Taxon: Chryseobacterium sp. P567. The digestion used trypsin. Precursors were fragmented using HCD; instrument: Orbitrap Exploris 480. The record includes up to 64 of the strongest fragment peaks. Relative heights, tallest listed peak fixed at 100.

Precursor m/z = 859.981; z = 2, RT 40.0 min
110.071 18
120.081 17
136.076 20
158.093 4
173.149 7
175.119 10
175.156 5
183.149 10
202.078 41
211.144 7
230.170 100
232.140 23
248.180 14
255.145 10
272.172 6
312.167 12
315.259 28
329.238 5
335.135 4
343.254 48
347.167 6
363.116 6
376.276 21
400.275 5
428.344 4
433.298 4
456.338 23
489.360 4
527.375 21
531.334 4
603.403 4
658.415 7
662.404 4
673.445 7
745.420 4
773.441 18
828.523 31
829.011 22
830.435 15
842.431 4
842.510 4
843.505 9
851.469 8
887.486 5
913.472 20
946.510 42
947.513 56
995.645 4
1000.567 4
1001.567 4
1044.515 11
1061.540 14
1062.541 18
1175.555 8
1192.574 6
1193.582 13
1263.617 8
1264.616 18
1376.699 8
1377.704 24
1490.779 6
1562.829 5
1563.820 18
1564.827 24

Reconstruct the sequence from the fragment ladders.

The precursor's neutral mass is 1717.947 Da, given m/z 859.981 and charge 2+.

y ladder (C-terminus first), start = water + proton (19.018):
y1 175.119: +156.101 = R
y2 272.172: +97.053 = P
y? 946.510: +674.338 = residues left unassigned
y? 1061.540: +115.030 = D
y? 1192.574: +131.034 = M
y? 1263.617: +71.043 = A
y? 1376.699: +113.082 = L/I
From the final y ion to the full peptide (MH+): 342.26 = L/I with the terminal +229.16

b series, N-terminal end first, starting from the mass of a proton (1.007):
b1 343.254: +342.247 = L/I with the terminal +229.16
b2 456.338: +113.084 = L/I
b3 527.375: +71.037 = A
b4 658.415: +131.040 = M
b5 773.441: +115.026 = D
b? 887.486: +114.045 = maybe N, or G + G
b? 1000.567: +113.081 = L/I

Across the two ladders, b 1000.567 to the complement of y 272.172: 447.22 = residues left unassigned

Sequence with mass gaps: (tmt)-LLAMD<gap 114.045>L<gap 447.22>PR. Read L as L or I.

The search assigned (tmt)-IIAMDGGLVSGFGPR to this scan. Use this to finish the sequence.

- GG: calculated 114.043, observed 114.045
- VSGFG: calculated 447.212, observed 447.22
Whole peptide: calculated 1717.939 Da, measured 1717.947.

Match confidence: high
Assignments:
175.119 y1
272.172 y2
946.510 y10
1061.540 y11
1192.574 y12
1263.617 y13
1376.699 y14
343.254 b1
456.338 b2
527.375 b3
658.415 b4
773.441 b5
887.486 b7
1000.567 b8
158.093 y1-NH3
255.145 y2-NH3
312.167 y3-NH3
1044.515 y11-NH3
1175.555 y12-NH3
315.259 a1
428.344 a2
851.469 prec-NH3 2+
120.081 imm(F)
230.170 whole tag
1001.567 b8 M+1
1062.541 y11 M+1